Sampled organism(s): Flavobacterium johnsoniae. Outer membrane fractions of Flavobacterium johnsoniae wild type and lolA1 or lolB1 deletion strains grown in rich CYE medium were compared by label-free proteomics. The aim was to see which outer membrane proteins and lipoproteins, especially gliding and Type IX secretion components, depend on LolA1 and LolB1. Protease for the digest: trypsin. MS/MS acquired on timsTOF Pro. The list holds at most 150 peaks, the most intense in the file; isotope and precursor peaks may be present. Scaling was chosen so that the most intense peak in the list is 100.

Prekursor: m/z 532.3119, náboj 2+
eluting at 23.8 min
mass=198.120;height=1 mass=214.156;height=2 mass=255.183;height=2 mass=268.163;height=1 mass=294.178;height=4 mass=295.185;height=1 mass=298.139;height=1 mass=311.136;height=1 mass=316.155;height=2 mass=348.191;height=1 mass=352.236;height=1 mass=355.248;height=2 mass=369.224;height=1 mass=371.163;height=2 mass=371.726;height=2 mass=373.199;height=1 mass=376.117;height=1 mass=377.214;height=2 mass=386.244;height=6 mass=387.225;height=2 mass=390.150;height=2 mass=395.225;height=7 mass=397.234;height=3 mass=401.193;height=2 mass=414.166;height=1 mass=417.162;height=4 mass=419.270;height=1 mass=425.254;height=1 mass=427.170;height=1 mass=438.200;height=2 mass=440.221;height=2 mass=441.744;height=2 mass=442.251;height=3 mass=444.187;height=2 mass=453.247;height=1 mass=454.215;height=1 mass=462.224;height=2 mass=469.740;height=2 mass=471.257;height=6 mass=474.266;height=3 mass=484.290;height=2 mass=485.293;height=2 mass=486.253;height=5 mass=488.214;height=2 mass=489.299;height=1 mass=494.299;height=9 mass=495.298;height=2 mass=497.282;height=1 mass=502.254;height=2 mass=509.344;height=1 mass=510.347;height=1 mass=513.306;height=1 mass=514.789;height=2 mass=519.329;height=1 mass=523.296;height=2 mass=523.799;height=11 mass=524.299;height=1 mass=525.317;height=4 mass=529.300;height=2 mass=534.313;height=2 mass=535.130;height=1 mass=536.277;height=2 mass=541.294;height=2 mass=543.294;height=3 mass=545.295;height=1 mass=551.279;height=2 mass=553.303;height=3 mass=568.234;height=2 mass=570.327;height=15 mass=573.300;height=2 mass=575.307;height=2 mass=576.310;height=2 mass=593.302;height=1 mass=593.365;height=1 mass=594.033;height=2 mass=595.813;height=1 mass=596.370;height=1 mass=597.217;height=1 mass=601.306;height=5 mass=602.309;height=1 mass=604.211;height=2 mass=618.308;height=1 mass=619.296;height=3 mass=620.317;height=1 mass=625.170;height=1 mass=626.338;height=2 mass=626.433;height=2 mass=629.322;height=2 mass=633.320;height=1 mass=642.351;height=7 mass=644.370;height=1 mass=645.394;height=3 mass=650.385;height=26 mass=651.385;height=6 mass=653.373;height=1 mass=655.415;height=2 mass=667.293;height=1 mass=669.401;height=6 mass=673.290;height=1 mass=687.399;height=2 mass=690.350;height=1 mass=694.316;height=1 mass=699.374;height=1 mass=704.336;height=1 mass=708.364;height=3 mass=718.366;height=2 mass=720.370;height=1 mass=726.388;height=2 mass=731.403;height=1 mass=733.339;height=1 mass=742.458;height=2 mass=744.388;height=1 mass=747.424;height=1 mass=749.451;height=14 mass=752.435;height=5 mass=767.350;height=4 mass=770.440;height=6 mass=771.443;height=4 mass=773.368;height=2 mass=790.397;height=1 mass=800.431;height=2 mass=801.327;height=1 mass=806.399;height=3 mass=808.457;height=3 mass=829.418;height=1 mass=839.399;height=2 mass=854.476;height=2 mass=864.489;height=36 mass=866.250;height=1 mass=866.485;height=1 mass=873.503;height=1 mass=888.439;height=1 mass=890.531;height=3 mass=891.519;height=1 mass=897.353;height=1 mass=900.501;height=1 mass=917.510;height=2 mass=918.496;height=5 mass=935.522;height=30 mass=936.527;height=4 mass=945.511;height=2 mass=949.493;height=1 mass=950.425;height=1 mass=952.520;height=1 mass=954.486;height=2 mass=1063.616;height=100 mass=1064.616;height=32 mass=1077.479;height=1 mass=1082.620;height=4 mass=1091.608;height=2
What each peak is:
294.178 y2
298.139 b3-NH3
348.191 int VTF
377.214 y3-H2O
395.225 y3
453.247 b5-H2O
471.257 b5
494.299 y4
495.298 y4 M+1
523.296 parent-H2O 2+
523.799 parent-NH3 2+
524.299 parent-NH3 2+ M+1
553.303 b6-NH3
570.327 b6
593.365 y5
650.385 y6
651.385 y6 M+1
669.401 b7
749.451 y7
752.435 b8-H2O
770.440 b8
771.443 b8 M+1
864.489 y8
900.501 b9-NH3
917.510 b9
918.496 y9-NH3
935.522 y9
936.527 y9 M+1
1063.616 parent
1064.616 parent M+1
Sequence: KADVGVVTFK (0.99)
PTMs: none; Molecular formula: C49H82N12O14; Theoretical neutral mass: 1062.6073 Da; Error: +1.8 ppm; Matched intensity: 61%; Cleavages seen: 9 of 9; Protein: Nucleotidyl transferase (Fjoh_0349, A5FN27); Residues: 129-138; Organism: Flavobacterium johnsoniae; Neutral mass: 1062.609 Da; Residues the ladder does not order: none